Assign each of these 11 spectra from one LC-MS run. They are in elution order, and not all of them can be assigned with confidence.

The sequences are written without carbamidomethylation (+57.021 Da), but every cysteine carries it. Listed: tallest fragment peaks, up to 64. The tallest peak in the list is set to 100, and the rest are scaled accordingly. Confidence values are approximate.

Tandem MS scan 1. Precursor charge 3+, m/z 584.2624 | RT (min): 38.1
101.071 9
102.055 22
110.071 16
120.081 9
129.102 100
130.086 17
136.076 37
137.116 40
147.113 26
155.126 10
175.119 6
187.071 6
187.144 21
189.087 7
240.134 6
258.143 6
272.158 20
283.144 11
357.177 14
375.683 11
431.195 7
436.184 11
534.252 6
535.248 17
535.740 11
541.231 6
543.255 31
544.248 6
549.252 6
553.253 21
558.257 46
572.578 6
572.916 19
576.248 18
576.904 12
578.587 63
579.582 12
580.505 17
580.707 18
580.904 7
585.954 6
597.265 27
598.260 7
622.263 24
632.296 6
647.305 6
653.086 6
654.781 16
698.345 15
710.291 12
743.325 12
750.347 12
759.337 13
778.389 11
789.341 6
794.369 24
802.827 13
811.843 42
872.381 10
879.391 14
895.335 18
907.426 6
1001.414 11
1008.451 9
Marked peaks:
101.071  imm Q
102.055  imm E
129.102  y1-H2O
130.086  y1-NH3
147.113  y1
258.143  y2-H2O
375.683  y5^2
431.195  y6-H2O^2
436.184  y3
541.231  b5-NH3
558.257  b5
578.587  precursor-NH3^3
597.265  y9^2
622.263  y4
654.781  y10^2
710.291  y11-NH3^2
743.325  b7
750.347  y5
802.827  b13^2
811.843  y13^2
872.381  b8
879.391  y6
1001.414  b9
1008.451  y7
Leading candidate: KGEQN[Deamidated]GQEEKWCEK
Reliability: 98%

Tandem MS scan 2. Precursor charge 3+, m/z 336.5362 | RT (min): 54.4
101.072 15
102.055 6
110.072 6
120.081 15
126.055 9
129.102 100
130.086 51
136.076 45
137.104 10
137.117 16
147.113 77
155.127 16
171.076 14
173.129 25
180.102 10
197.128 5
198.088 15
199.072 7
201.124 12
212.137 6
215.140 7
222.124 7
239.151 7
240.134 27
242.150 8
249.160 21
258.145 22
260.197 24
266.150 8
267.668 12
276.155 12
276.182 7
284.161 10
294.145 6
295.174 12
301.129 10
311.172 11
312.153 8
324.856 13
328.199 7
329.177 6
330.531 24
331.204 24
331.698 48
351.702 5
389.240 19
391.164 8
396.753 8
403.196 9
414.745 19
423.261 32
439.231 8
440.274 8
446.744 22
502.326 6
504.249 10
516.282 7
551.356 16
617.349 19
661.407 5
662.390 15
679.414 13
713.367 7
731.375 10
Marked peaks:
101.072  a1
129.102  y1-H2O
130.086  y1-NH3
136.076  imm Y
147.113  y1
173.129  internal SI-CO
198.088  b2-H2O
199.072  b2-NH3
201.124  internal SI
212.137  y3^2
242.150  internal IQ
260.197  y2
267.668  y4-NH3^2
276.182  y4^2
311.172  b3-H2O
312.153  b3-NH3
330.531  precursor-H2O^3
331.698  y5-NH3^2
396.753  y6^2
423.261  y3
439.231  b4-H2O
440.274  y7^2
551.356  y4
662.390  y5-NH3
679.414  y5
731.375  b6-NH3
Leading candidate: QSIQKYIK
Reliability: 99%

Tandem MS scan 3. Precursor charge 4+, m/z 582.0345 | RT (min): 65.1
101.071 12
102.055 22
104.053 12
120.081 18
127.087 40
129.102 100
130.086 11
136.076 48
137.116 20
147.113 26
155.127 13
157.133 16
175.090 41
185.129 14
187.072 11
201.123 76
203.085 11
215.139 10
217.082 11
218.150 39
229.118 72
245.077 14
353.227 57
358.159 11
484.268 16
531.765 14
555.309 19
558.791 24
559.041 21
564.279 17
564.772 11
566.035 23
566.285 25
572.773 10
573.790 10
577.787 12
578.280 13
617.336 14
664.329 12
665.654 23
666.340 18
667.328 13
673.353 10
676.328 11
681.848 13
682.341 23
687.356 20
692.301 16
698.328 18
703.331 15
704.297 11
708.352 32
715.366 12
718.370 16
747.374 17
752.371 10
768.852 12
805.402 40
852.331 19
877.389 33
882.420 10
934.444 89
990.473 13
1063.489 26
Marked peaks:
101.071  imm Q
102.055  imm E
104.053  imm M
129.102  y1-H2O
130.086  y1-NH3
147.113  y1
175.090  a2
201.123  y2-NH3
203.085  b2
218.150  y2
564.279  y18^4
566.035  precursor-CH4SO^4
566.285  precursor-CH4SO^4 13C
577.787  precursor-NH3^4
617.336  y10^2
665.654  y16^3
681.848  y11^2
703.331  b17^3
704.297  b6
708.352  y17^3
747.374  y12^2
Leading candidate: AMKDEEKMEIQEM[Oxidation]QLKEAK
Reliability: 45%
Other contenders: AMKDEEKMELQEM[Oxidation]QLKEAK - 45%

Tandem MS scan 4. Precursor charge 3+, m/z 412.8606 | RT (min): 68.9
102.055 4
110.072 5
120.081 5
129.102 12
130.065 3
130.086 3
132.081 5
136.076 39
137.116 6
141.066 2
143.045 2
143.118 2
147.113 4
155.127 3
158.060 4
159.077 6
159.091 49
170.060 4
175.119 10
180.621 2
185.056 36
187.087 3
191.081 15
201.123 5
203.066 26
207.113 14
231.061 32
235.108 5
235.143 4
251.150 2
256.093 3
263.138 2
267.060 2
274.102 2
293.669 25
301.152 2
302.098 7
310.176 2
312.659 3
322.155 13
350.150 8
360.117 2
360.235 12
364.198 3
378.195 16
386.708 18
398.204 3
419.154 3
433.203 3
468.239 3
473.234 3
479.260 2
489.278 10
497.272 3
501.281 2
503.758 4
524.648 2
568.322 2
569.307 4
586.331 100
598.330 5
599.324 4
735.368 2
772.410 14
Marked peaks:
102.055  imm E
136.076  imm Y
159.091  imm W
175.119  y1
180.621  y3^2
203.066  a2
207.113  internal AY-CO
231.061  b2
235.108  internal AY
274.102  a3
293.669  y5^2
302.098  b3
322.155  internal YW-CO
350.150  internal YW
360.235  y3
378.195  y6-NH3^2
386.708  y6^2
468.239  y7^2
489.278  y4
503.758  y8^2
568.322  y5-H2O
569.307  y5-NH3
586.331  y5
772.410  y6
Leading candidate: DDAYWPEGKR
Reliability: 99%

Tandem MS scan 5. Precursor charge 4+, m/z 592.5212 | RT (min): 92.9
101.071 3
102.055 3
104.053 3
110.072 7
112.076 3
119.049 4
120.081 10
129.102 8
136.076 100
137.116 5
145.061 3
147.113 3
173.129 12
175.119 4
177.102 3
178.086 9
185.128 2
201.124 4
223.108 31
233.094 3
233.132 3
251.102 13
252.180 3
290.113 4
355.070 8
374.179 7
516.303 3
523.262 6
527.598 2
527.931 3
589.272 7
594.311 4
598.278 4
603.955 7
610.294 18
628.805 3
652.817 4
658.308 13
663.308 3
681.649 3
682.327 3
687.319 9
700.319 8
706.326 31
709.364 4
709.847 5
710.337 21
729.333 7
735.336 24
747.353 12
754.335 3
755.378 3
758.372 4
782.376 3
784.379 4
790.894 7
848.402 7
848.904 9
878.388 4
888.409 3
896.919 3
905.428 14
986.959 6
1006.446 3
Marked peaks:
101.071  imm Q
104.053  imm M
110.072  imm H
136.076  imm Y
145.061  internal SG
175.119  y1
223.108  a2
233.094  b2-H2O
251.102  b2
290.113  b3-H2O
374.179  y6^2
523.262  y4
527.598  y13^3
527.931  y13^3 13C
603.955  y15^3
610.294  y5
652.817  y11^2
658.308  y16^3
687.319  y17^3
706.326  y18^3
709.364  y12^2
735.336  y19^3
747.353  y6
782.376  y13-NH3^2
790.894  y13^2
848.402  y14^2
848.904  y14^2 13C
878.388  y7
896.919  y15-NH3^2
905.428  y15^2
986.959  y16^2
1006.446  y8
Leading candidate: YSGSYNDYLRAAQMHSGYQR
Reliability: 99%

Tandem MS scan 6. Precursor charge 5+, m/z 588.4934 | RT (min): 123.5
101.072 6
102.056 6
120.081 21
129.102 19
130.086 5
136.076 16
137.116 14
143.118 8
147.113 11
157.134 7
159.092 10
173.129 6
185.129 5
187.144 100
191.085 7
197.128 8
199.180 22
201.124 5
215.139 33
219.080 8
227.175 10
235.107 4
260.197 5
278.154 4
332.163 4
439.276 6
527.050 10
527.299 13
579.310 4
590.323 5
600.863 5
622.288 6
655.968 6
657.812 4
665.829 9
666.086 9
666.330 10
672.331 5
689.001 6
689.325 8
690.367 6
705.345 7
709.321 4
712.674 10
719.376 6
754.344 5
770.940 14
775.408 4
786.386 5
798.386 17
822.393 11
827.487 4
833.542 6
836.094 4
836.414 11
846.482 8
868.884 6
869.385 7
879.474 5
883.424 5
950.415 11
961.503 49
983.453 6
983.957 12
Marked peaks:
120.081  imm F
129.102  y1-H2O
130.086  y1-NH3
136.076  imm Y
147.113  y1
157.134  internal AL-CO
159.092  imm W
173.129  internal SL-CO
185.129  internal AL
187.144  a2
191.085  internal M[Oxidation]A-CO
197.128  b2-H2O
201.124  internal SL
215.139  b2
219.080  internal M[Oxidation]A
278.154  y2
332.163  internal LM[Oxidation]A
622.288  y15^3
655.968  y16^3
672.331  b7-H2O
689.001  y17^3
712.674  y18^3
754.344  y12^2
798.386  y21^3
822.393  y6
868.884  y14^2
869.385  y14^2 13C
983.453  y16^2
983.957  y16^2 13C
Leading candidate: TLM[Oxidation]ALGSLAVTKNDGHYRGDPNWFMK
Reliability: 90%

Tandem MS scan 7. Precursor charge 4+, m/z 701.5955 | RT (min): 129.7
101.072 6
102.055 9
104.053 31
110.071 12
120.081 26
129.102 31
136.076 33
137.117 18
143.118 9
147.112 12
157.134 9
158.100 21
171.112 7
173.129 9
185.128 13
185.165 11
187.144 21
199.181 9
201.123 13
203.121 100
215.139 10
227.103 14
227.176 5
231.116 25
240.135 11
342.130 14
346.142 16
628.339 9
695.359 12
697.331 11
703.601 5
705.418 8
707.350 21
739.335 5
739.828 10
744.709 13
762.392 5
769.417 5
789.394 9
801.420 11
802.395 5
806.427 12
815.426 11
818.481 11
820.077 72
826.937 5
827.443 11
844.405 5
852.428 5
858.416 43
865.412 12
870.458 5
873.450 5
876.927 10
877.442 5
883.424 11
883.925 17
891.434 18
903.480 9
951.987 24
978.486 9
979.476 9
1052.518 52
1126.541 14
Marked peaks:
101.072  imm Q
102.055  imm E
104.053  imm M
110.071  imm H
120.081  imm F
129.102  y1-H2O
136.076  imm Y
143.118  internal LG-CO
147.112  y1
171.112  internal LG
203.121  a2
227.103  internal PE
231.116  b2
342.130  internal DPE
346.142  b3
697.331  precursor-NH3^4
707.350  y6
744.709  y18^3
789.394  y12^2
820.077  y20^3
844.405  y7
858.416  y21^3
883.424  y14^2
883.925  y14^2 13C
891.434  y22^3
1052.518  y17^2
Leading candidate: MVDPEKPQLGMIDRWYHPGCFVK
Reliability: 90%

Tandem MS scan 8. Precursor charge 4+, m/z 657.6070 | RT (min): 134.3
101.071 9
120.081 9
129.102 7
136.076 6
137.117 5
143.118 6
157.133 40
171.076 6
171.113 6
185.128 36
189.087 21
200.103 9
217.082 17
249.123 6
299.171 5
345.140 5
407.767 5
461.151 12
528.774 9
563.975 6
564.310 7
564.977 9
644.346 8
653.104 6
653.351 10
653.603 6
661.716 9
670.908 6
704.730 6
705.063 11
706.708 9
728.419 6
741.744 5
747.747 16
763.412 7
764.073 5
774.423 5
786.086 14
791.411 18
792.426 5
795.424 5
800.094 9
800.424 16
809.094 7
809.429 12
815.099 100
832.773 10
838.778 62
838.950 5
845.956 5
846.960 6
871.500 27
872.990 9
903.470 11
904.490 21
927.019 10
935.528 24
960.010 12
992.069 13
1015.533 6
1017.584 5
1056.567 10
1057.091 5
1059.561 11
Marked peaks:
101.071  imm Q
143.118  internal AV-CO
157.133  a2
171.113  internal AV
185.128  b2
299.171  internal IQG
407.767  y6^2
461.151  internal SDEE
653.104  precursor-H2O^4
653.351  precursor-NH3^4
653.603  precursor-NH3^4 13C
661.716  y17^3
670.908  y11^2
704.730  y18^3
705.063  y18^3 13C
728.419  y12^2
747.747  y19^3
786.086  y20^3
815.099  y21^3
838.778  y22^3
871.500  y15^2
927.019  y16-NH3^2
935.528  y16^2
992.069  y17^2
Leading candidate: IASDEEIQGTKDAVIQDLERKLR
Reliability: 99%

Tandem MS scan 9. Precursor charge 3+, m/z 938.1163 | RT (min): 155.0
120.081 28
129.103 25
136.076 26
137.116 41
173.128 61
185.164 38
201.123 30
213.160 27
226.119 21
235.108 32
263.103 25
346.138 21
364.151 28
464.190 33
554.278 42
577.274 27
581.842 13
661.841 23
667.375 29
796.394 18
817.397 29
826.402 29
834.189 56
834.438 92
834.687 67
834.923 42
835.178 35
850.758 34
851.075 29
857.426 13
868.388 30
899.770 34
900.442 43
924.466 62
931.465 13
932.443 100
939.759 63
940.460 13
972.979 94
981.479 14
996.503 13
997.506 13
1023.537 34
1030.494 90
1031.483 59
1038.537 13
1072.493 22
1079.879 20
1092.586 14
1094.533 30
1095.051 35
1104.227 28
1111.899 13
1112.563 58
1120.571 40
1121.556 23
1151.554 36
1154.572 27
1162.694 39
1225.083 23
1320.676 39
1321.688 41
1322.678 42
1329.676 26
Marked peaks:
120.081  imm F
235.108  a2
263.103  b2
346.138  b3-H2O
364.151  b3
554.278  y5
661.841  y12^2
667.375  y6
796.394  y7
868.388  b7
899.770  y23^3
924.466  y8
932.443  precursor-NH3^3
972.979  y17^2
1023.537  y9
1030.494  y18^2
1072.493  b9
1094.533  y19^2
1151.554  y20^2
1154.572  y10
1225.083  y21^2
1322.678  y12
Leading candidate: DFTFNKDGFRDFPAMVQELHQGGR
Reliability: 99%

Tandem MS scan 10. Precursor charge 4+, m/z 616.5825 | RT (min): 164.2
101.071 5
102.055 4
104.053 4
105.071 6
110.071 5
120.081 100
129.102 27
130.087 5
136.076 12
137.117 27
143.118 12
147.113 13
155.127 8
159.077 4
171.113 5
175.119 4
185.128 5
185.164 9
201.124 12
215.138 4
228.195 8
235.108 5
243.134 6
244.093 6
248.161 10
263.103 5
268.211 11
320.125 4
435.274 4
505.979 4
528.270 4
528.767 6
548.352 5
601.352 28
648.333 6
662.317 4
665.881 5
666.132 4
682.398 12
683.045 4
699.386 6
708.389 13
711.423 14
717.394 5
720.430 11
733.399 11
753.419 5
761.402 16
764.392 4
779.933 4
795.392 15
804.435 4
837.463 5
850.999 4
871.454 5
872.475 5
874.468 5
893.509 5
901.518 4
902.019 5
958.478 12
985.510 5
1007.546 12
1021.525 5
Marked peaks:
101.071  imm Q
104.053  imm M
120.081  imm F
129.102  y1-H2O
130.087  y1-NH3
147.113  y1
235.108  a2
248.161  y2
263.103  b2
320.125  b3
601.352  y16^3
708.389  y6
893.509  y8
901.518  y16^2
902.019  y16^2 13C
1007.546  y9
Leading candidate: FDGVQDPRILMAINGKVFDVTK
Reliability: 90%

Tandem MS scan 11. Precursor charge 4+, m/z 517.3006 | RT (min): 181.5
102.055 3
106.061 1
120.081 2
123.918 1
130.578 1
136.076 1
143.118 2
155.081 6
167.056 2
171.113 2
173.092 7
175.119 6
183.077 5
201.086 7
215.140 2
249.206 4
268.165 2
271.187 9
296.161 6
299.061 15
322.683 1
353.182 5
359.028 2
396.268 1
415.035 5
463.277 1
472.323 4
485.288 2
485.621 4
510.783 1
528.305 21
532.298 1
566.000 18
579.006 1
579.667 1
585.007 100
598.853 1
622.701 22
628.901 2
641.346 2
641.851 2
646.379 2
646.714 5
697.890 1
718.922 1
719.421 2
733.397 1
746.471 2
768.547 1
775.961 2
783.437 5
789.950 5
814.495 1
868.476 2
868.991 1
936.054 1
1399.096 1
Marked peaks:
102.055  a1
143.118  internal LG-CO
171.113  internal LG
173.092  a2
175.119  y1
183.077  b2-H2O
201.086  b2
296.161  b3-H2O
353.182  b4-H2O
472.323  y4
485.288  y12^3
485.621  y12^3 13C
528.305  y13^3
566.000  y14^3
585.007  y15^3
622.701  y16^3
646.379  y17^3
718.922  y12-NH3^2
719.421  y12-NH3^2 13C
783.437  y13-NH3^2
Leading candidate: EALGLEQLRARLEDALLR
Reliability: 90%

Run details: The sample derives from Homo sapiens. Recorded for this sample: material: FFPE prostate tissue; extract: whole cell protein extract; method: super-SILAC spike-in, SAX fractionation, Q Exactive. Proteolytic enzyme: trypsin. Fragmentation: HCD.